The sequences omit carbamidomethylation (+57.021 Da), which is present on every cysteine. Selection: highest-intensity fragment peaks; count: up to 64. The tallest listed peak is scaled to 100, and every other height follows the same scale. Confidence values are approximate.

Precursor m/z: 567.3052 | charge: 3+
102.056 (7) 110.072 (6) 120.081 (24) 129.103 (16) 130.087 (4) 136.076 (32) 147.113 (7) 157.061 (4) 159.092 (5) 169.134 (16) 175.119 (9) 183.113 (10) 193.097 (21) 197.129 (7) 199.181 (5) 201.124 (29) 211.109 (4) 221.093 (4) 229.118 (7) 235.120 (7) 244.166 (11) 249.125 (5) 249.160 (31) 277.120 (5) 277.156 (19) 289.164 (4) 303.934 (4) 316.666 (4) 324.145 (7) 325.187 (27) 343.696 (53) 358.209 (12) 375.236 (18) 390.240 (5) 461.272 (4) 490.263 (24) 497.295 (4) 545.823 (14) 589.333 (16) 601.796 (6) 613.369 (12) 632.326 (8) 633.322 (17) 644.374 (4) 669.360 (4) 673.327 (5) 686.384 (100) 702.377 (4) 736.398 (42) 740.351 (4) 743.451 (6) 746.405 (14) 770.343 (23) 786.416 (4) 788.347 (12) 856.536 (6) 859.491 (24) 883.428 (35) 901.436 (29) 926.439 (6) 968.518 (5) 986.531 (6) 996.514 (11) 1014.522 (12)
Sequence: EVSGSRGDLIPVDSLR
Estimated confidence: almost certain
Lower-ranked matches: none close
Modifications: none
Molecular formula: C71H122N22O26
Cleavages seen: 9 of 15
Source protein: Gasdermin-D (Gsdmd, Q9D8T2)
Residues: 15-30
Taxon: Mus musculus
Precursor neutral mass: 1698.894 Da
Order not shown by the fragments: E1-V2, S3-G7, S14-L15
Peak assignments: a1 = 102.06 | PV-CO internal = 169.13 | y1 = 175.12 | PV internal = 197.13 | a2 = 201.12 | b2-H2O = 211.11 | b2 = 229.12 | y6^2 = 343.70 | y3-NH3 = 358.21 | y3 = 375.24 | y4 = 490.26 | y5 = 589.33 | y6-NH3 = 669.36 | b7 = 673.33 | y6 = 686.38 | y14^2 = 736.40 | b8-H2O = 770.34 | b8 = 788.35 | b9-H2O = 883.43 | b9 = 901.44 | a10 = 986.53 | b10-H2O = 996.51 | b10 = 1014.52

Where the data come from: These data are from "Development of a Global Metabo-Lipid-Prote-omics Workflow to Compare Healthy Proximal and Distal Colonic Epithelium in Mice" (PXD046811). The sample was taken from Mus musculus. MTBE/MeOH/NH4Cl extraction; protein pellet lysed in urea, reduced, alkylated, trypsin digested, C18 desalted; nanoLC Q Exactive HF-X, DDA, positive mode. Sample conditions: genotype: wild type; health: healthy. Digestion enzyme: trypsin. Which instrument and fragmentation? Q Exactive HF-X and HCD.